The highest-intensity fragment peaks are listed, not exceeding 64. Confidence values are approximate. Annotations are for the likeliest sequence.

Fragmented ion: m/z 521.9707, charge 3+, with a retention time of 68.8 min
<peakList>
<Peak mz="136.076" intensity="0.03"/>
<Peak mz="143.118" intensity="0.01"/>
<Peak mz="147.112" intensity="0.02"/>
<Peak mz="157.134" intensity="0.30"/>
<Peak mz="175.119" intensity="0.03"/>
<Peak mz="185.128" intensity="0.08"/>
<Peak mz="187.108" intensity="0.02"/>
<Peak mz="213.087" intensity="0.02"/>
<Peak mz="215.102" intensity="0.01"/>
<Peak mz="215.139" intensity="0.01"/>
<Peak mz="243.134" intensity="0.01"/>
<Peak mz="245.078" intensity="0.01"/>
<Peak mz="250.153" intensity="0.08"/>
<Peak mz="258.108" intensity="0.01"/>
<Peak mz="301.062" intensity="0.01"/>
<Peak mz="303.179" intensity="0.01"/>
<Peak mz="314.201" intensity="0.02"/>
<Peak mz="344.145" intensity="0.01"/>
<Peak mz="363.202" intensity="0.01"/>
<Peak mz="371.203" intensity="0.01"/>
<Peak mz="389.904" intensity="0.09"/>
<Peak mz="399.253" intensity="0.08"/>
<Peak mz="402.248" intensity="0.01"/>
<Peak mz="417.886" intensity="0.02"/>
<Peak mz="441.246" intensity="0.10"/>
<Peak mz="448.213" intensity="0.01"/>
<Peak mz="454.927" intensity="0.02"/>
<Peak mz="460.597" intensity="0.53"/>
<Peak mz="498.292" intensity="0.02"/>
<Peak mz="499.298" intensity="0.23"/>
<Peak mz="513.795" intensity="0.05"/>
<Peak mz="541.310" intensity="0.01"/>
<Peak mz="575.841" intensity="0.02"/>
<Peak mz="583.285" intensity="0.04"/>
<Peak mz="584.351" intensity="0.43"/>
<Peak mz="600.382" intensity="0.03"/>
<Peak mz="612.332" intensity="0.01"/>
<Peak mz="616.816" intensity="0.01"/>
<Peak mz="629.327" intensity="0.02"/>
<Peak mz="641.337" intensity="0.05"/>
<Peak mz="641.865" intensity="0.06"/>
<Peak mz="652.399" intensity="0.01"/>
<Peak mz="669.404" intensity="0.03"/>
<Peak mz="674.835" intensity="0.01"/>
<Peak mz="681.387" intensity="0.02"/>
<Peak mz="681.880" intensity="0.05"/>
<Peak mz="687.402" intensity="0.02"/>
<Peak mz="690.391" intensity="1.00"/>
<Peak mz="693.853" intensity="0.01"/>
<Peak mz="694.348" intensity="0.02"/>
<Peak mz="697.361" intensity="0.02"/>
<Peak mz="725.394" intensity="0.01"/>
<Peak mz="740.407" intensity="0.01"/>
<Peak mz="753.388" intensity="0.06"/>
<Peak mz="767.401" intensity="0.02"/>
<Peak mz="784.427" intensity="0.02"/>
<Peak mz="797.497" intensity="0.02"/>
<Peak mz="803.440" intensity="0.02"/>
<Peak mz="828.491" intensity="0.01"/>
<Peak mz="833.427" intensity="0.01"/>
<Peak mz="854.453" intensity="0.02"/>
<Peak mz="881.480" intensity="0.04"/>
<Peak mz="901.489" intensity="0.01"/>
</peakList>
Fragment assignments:
a2	157.134
y1	175.119
b2	185.128
internal-DV-CO	187.108
internal-PD	213.087
internal-DV	215.102
y4^2+	250.153
y2	303.179
y5^2+	314.201
internal-DVR	371.203
y7^2+	399.253
y3	402.248
y12^3+	460.597
y13^3+	498.292
y4	499.298
y10-NH3^2+	575.841
internal-PDVRD	583.285
y10^2+	584.351
y11^2+	641.865
y12-H2O^2+	681.387
y12-NH3^2+	681.880
y12^2+	690.391
b7	767.401
y7	797.497
Suggested sequence: ALPDVRDGLKPVQR
Confidence: 99%
Elemental formula: C68H118N22O20
Theoretical neutral mass: 1562.8893 Da
Error: +0.6 ppm

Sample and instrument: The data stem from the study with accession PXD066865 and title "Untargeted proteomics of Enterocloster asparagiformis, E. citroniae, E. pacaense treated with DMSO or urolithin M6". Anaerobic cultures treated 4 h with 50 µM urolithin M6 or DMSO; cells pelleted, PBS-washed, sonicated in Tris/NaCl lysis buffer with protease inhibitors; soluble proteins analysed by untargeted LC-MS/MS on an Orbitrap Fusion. The peptides come from proteins digested with trypsin. Instrument | Orbitrap Fusion.